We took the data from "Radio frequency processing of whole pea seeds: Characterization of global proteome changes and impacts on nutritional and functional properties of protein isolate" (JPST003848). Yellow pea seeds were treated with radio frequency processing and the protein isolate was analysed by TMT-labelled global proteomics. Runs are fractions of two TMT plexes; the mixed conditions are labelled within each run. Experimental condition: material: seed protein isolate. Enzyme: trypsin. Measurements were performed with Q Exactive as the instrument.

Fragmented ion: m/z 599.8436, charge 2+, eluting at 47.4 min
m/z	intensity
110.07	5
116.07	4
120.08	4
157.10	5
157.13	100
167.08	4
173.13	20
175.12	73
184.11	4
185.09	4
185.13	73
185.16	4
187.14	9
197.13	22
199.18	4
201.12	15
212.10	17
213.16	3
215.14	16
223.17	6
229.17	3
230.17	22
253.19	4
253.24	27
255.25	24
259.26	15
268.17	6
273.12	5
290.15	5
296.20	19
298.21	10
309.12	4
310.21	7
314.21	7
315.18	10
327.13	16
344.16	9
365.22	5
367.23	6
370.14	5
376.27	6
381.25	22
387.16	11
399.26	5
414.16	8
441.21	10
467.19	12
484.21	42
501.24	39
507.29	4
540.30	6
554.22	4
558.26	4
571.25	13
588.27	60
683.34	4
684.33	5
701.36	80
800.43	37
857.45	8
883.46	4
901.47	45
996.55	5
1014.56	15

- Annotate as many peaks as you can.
  y1 = 175.12, y2 = 290.15, y4 = 501.24, y5 = 588.27, y6 = 701.36, y7 = 800.43, y8 = 901.47, y9 = 1014.56, b2 = 185.13, b3 = 298.21, b4 = 399.26, y2-NH3 = 273.12, y3-NH3 = 387.16, y4-NH3 = 484.21, y5-NH3 = 571.25, y6-H2O = 683.34, y6-NH3 = 684.33, y8-H2O = 883.46, y9-H2O = 996.55, b4-H2O = 381.25, a2 = 157.13, internal SP-CO = 157.10, internal SP-H2O = 167.08, internal TV-CO = 173.13, internal PN-CO = 184.11, internal SP = 185.09, internal VL-CO = 185.16, internal LT-CO = 187.14, internal LT-H2O = 197.13, internal TV = 201.12, internal PN = 212.10, internal VL = 213.16, internal LT = 215.14, internal LTV-H2O = 296.20, internal LTV = 314.21, internal PND = 327.13, internal SPND = 414.16

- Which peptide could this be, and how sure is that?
  AILTVLSPNDR
Confidence: high